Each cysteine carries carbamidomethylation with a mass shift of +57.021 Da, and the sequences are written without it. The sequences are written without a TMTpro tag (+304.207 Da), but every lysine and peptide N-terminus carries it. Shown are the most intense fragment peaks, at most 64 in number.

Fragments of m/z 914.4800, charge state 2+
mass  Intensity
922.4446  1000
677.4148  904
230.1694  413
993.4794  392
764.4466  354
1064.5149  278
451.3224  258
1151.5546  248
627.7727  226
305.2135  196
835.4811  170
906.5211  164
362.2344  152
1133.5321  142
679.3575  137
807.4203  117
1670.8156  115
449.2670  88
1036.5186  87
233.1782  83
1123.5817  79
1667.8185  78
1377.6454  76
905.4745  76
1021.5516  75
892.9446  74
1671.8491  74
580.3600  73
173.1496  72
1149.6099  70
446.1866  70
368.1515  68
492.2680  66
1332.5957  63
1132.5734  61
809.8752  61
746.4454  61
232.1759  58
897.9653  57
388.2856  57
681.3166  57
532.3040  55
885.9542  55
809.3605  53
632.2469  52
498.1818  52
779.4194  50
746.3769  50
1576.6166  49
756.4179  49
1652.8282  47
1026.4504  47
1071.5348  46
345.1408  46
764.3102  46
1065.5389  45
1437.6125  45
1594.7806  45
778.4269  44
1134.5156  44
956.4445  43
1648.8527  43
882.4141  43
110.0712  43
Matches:
1. GSTEQDAASPEK [0.99]
Monoisotopic mass: 1826.9507 Da
Error: -2.9 ppm
Share of listed intensity explained: 68%
Bond coverage: 10 of 11
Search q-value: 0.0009
Protein match: Amyloid beta precursor like protein 1 (APLP1, P51693)
Position in protein: 526-537
Observed mass: 1826.945 Da
Annotated peaks:
* 451.3224 = y1 +K
* 580.3600 = y2 +E
* 677.4148 = y3 +P
* 764.4466 = y4 +S
* 835.4811 = y5 +A
* 906.5211 = y6 +A
* 1021.5516 = y7 +D
* 1149.6099 = y8 +Q
* 362.2344 = b1 +G
* 449.2670 = b2 +S
* 679.3575 = b4 +TE
* 807.4203 = b5 +Q
* 922.4446 = b6 +D
* 993.4794 = b7 +A
* 1064.5149 = b8 +A
* 1151.5546 = b9 +S
* 1377.6454 = b11 +PE
* 746.4454 = y4-H2O
* 1132.5734 = y8-NH3
* 532.3040 = b3-H2O
* 1133.5321 = b9-H2O
* 1134.5156 = b9-NH3
* 779.4194 = a5
* 1036.5186 = a8
* 905.4745 = p-H2O 2+
* 345.1408 = int DAAS
* 446.1866 = int STEQ
* 305.2135 = cleaved tag

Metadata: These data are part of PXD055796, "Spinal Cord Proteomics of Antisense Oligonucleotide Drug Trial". The analysed material came from Homo sapiens. Recorded for this sample: run type: fraction series; material: spinal cord tissue; extract: high-pH reversed-phase peptide fraction; fraction: 43. The digesting enzyme was trypsin. Data were collected with HCD fragmentation on Orbitrap Astral.